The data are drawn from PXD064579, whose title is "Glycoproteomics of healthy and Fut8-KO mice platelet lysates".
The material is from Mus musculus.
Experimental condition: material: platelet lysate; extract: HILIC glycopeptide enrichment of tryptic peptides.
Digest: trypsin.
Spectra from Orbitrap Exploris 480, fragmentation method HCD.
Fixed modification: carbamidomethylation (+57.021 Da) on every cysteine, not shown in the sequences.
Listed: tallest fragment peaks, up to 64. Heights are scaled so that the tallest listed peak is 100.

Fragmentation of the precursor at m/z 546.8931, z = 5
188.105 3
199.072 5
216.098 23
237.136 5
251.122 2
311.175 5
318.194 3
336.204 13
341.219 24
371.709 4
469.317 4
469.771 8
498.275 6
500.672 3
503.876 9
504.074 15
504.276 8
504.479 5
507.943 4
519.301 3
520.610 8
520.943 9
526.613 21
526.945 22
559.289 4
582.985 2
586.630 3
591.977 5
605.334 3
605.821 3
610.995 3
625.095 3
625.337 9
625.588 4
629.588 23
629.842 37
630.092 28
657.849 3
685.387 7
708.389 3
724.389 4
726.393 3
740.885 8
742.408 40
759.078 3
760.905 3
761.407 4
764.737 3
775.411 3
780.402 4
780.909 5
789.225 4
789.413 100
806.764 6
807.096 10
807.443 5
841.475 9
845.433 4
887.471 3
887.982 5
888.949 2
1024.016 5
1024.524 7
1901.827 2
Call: SQPPRVPQASPRPYSSGPVGSEKPPK
Confidence: 90%
Chemical formula: C120H192N36O37
Error: +1.5 ppm
Matched intensity: 33%
Bond coverage: 9 of 25
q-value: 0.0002
Taxon: Mus musculus
Measured neutral mass: 2729.429 Da
Residues whose order the peaks leave open: S1-Q2, P4-S16, S21-E22, P24-K26
Peak labels: 188.105 a2 | 199.072 b2-NH3 | 216.098 b2 | 341.219 y3 | 371.709 y7²⁺ | 469.317 y4 | 469.771 y9²⁺ | 498.275 y10²⁺ | 503.876 y24⁵⁺ | 504.074 y24⁵⁺+i | 504.276 y24⁵⁺+2i | 504.479 y24⁵⁺+3i | 685.387 y6 | 724.389 y7-H2O | 742.408 y7 | 806.764 y23³⁺ | 807.096 y23³⁺+i | 841.475 y8 | 1024.524 y20-H2O²⁺